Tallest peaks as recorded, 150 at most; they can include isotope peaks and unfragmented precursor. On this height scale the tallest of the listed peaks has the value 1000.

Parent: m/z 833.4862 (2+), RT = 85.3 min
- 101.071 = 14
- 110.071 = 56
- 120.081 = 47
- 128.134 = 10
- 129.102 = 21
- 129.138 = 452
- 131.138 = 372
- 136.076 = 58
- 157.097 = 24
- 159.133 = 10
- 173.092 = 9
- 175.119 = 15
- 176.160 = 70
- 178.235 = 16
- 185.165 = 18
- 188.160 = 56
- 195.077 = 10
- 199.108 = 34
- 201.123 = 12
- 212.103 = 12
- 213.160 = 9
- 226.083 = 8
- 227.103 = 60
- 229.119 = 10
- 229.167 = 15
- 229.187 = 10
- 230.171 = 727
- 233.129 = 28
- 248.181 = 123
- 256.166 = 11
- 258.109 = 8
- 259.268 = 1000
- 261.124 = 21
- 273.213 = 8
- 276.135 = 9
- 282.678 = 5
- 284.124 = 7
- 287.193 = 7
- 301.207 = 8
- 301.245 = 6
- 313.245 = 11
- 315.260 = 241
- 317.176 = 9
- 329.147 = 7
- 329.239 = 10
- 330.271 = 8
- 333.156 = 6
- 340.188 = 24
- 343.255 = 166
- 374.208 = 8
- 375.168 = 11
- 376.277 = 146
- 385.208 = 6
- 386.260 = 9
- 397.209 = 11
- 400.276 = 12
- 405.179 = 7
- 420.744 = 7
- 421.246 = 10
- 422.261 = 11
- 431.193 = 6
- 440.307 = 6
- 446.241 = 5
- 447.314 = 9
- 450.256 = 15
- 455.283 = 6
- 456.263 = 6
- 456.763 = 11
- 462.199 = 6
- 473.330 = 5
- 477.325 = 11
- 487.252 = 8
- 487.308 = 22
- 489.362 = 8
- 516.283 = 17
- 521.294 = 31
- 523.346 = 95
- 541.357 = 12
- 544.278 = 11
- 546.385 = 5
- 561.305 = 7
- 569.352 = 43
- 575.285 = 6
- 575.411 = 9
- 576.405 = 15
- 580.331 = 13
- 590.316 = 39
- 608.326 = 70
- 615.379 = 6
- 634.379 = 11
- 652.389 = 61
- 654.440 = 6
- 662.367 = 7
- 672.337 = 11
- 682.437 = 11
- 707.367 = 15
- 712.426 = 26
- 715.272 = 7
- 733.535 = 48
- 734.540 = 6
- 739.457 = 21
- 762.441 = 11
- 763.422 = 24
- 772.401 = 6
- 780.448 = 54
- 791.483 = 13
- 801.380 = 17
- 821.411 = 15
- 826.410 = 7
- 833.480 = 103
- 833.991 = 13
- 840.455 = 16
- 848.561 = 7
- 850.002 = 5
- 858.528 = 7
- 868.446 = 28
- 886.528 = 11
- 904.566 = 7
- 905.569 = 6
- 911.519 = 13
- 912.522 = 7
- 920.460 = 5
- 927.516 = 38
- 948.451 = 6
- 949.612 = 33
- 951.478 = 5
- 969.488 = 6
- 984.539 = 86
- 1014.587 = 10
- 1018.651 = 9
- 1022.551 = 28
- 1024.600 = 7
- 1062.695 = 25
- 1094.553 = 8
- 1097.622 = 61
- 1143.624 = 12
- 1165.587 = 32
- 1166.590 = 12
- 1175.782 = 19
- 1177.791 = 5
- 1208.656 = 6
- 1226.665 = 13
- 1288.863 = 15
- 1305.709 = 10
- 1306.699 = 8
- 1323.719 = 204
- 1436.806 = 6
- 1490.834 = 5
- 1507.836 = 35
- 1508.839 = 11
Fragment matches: y1 +K[TMT6plex] 376.28 | y2 +F 523.35 | y3 +E 652.39 | y4 +Q 780.45 | y5 +F 927.52 | y6 +G 984.54 | y7 +L 1097.62 | y8 +E 1226.67 | y9 +P 1323.72 | y9²⁺ 662.37 | b1 +[TMT6plex]-I 343.26 | b2 +P 440.31 | b3 +E 569.35 | b4 +L 682.44 | b5 +G 739.46 | b6 +F 886.53 | b7 +Q 1014.59 | b8 +E 1143.62 | y3-H2O 634.38 | y4-H2O 762.44 | y4-NH3 763.42 | y8-H2O 1208.66 | y9-H2O 1305.71 | a1 315.26 | a3 541.36 | a4 654.44 | a6 858.53 | GFQ internal 333.16 | PEL internal 340.19 | PELG internal 397.21 | FQE internal 405.18 | LGFQ internal 446.24 | GFQE internal 462.20 | PELGF internal 544.28 | PELGFQ internal 672.34 | imm. Q 101.07 | imm. F 120.08 | tag ion 230.17 | reporter ion 128.13 | reporter ion 129.14 | reporter ion 131.14
Suggested sequence: [TMT6plex]-IPELGFQEFK[TMT6plex]
Confidence in the match: firm
Lower-ranked matches: -
Modifications: a TMT 6/10/11-plex tag on the N-terminus and a TMT 6/10/11-plex tag on K10; Chemical formula: C74[13C]8H126N14[15N]2O20; Calculated mass: 1664.9543 Da; Share of listed intensity explained: 52%; Protein: N-acetyldiaminopimelate deacetylase (ykuR, O34916); Position in protein: 16-25; Organism: Bacillus subtilis; Neutral mass: 1664.958 Da; Residues whose order the peaks leave open: none

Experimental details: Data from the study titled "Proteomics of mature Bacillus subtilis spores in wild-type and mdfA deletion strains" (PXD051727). Material from Bacillus subtilis PY79 was analysed. Conditions of this sample: strain: PY79; material: mature spores; extract: high pH reversed-phase peptide fraction; fraction: 5. Enzyme used for proteolysis: trypsin. Spectra from Orbitrap Fusion.